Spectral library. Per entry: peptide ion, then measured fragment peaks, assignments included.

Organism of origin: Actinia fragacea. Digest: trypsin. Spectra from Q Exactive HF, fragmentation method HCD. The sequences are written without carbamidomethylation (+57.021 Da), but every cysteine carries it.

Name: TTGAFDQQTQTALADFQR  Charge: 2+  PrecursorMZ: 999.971
101.071 16% "Imm-Q"
116.070 8%
120.080 28% "Imm-F"
126.054 14%
127.839 9%
129.102 13%
136.075 13%
175.118 31% "y1"
185.091 9% "b2-H2O"
203.101 9% "b2"
210.011 42%
227.101 13%
229.118 13%
230.112 11% "int QT"
242.112 22% "b3-H2O"
244.091 19% "int DQ"
259.090 9%
260.122 11% "b3"
263.101 7% "int FD"
272.170 17%
292.049 7%
303.164 11% "a4"
303.787 12%
313.147 12% "b4-H2O"
315.128 14%
316.112 7%
331.159 22% "b4"
341.142 9%
372.152 8% "int DQQ"
391.158 18% "int FDQ"
439.216 16%
450.243 50% "y3"
456.163 7%
460.214 12% "b5-H2O"
490.968 7%
519.213 9% "int FDQQ"
565.268 48% "y4"
570.260 13%
575.244 12% "b6-H2O"
593.251 8% "b6"
598.260 16%
636.306 66% "y5"
703.298 11% "b7-H2O"
749.390 36% "y6"
750.869 7%
810.891 8%
820.430 45% "y7"
849.363 10% "b8"
921.473 55% "y8"
932.404 8% "b9-H2O"
1032.505 11% "y9-NH3"
1049.532 60% "y9"
1101.419 9%
1150.580 100% "y10"
1260.626 10% "y11-H2O"
1261.609 17% "y11-NH3"
1278.638 61% "y11"
1329.633 10%
1388.682 8% "y12-H2O"
1389.666 14% "y12-NH3"
1406.696 43% "y12"
1521.726 46% "y13"
1522.707 23%
1668.778 26% "y14"
How sure: fairly confident, 90%

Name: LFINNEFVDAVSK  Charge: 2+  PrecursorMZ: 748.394
101.072 38%
120.081 100% "Imm-F"
129.103 40% "y1-H2O"
136.076 69%
147.113 32% "y1"
159.092 19%
171.077 18%
171.113 16%
173.129 13%
175.119 26%
185.165 19%
186.088 18%
188.103 13%
200.140 15%
201.124 62%
211.144 14%
213.160 14%
214.119 23%
228.135 20%
229.119 21%
230.077 20%
233.165 96% "a2"
234.145 28% "y2"
243.134 15%
245.078 16%
261.160 94% "b2"
268.166 19%
298.140 14%
299.172 27%
303.795 16%
304.114 23%
319.198 19%
329.146 61%
343.162 14%
397.209 17%
404.251 21% "y4"
432.282 18%
449.241 26%
451.218 19%
519.277 21% "y5"
534.294 26%
537.314 75%
538.317 79%
628.339 16%
706.451 14%
707.419 33%
708.422 48%
724.386 21%
765.417 34% "y7"
806.485 14%
807.488 21%
808.492 28%
920.571 24%
924.507 34%
961.512 38%
1008.508 32% "y9"
1048.631 18%
1049.632 21%
1053.540 36%
1122.538 55% "y10"
1140.605 21%
1196.692 17%
1235.623 23% "y11"
1281.642 18%
How sure: confident, 99%

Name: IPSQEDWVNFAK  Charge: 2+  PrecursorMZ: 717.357
101.071 16% "Imm-Q"
110.071 11%
116.070 12%
120.080 65% "Imm-F"
129.102 24% "y1-H2O"
130.086 11% "y1-NH3"
136.075 41%
143.117 11%
147.112 35% "y1"
157.097 15%
159.091 21% "Imm-W"
171.112 12%
175.118 28%
183.148 27% "a2"
185.091 15%
185.164 12%
199.180 36%
201.122 18% "y2-NH3"
211.143 19% "b2"
212.102 21%
213.159 11%
216.097 24%
221.091 57%
227.174 14%
229.118 25%
242.149 16%
243.133 16%
245.076 16%
270.180 17% "a3"
275.138 11%
312.154 15%
320.159 75%
357.248 21%
358.159 52%
359.238 16%
375.165 11%
405.247 16%
428.285 11%
433.242 18%
479.258 17% "y4"
487.284 23%
515.327 21%
578.326 11% "y5"
586.261 10%
643.385 45%
660.811 53% "y11++"
758.411 52%
764.406 16% "y6"
784.451 15%
876.454 29%
879.430 19% "y7"
887.453 100%
895.484 16%
947.518 20%
974.506 10%
1000.537 96%
1008.475 20% "y8"
1091.601 16%
1110.584 17%
1113.621 55%
1136.528 13% "y9"
1206.607 11%
1223.566 42% "y10"
1320.611 11% "y11"
How sure: confident, 99%

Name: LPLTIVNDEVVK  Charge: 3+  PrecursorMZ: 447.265
101.071 3%
102.055 4% "Imm-E"
104.189 3%
110.071 3%
120.080 20%
129.102 9% "y1-H2O"
130.049 3%
130.086 8% "y1-NH3"
132.101 3%
136.075 10%
143.118 3%
147.112 18% "y1"
149.023 28%
157.133 4%
159.091 3%
167.033 7%
167.055 18%
169.052 8%
173.128 4% "y3++"
179.048 3%
183.149 9% "a2"
197.128 6%
201.123 7%
210.084 14%
211.143 9% "b2"
214.118 5%
215.138 4%
223.062 4%
225.042 4%
227.038 3%
229.117 6%
230.076 7%
235.107 3%
245.076 6%
246.180 9% "y2"
294.179 14% "int PLT-H2O"
303.782 4%
312.190 6% "int PLT"
322.189 3%
343.017 7%
344.992 3%
345.249 5% "y3"
359.027 21%
359.118 10% "int NDE"
361.024 100%
397.281 3% "a4"
407.264 18% "b4-H2O"
425.273 14% "b4"
431.085 9%
441.159 3%
456.282 3% "y4-H2O"
458.185 7% "int VNDE"
474.288 4% "y4"
492.351 3%
510.361 5% "a5"
520.343 4% "b5-H2O"
538.355 5% "b5"
587.278 3%
589.315 9% "y5"
609.321 3%
686.334 6% "y6-NH3"
703.358 14% "y6"
780.345 4%
802.428 3% "y7"
How sure: confident, 98%

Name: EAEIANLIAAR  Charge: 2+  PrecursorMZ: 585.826
101.071 6%
102.055 30% "a1"
104.053 4%
110.071 9%
112.087 4% "Imm-R-NH3"
116.070 4%
120.080 21%
129.102 15%
130.049 7%
130.086 5%
133.042 4%
136.075 25%
141.065 4%
143.117 7%
147.112 14%
155.081 13%
156.076 5%
157.133 4% "int IA-CO"
159.076 8%
171.112 4%
173.091 22% "a2"
175.118 15% "y1"
183.075 25% "b2-H2O"
183.112 4%
183.148 5%
185.128 6% "int IA"
187.070 4%
187.143 4%
197.128 11%
200.138 4% "int NL-CO"
201.086 24% "b2"
201.122 7%
204.133 5%
215.137 13% "int EI-CO"
228.133 8% "int NL"
229.117 5%
229.153 8%
231.060 4%
243.132 10% "int EI"
246.154 6% "y2"
284.122 9%
299.169 8% "int IAN"
312.117 21% "b3-H2O"
314.169 4% "int AEI"
317.191 26% "y3"
326.169 8%
330.128 26% "b3"
355.195 7%
383.190 9%
397.207 9%
425.200 10% "b4-H2O"
430.274 23% "y4"
496.237 4% "b5-H2O"
543.359 17% "y5"
577.331 10%
592.292 5%
657.400 48% "y6"
711.409 7% "y7-NH3"
723.355 5% "b7-H2O"
728.436 100% "y7"
779.364 4%
841.520 37% "y8"
970.562 19% "y9"
984.532 4%
How sure: confident, 99%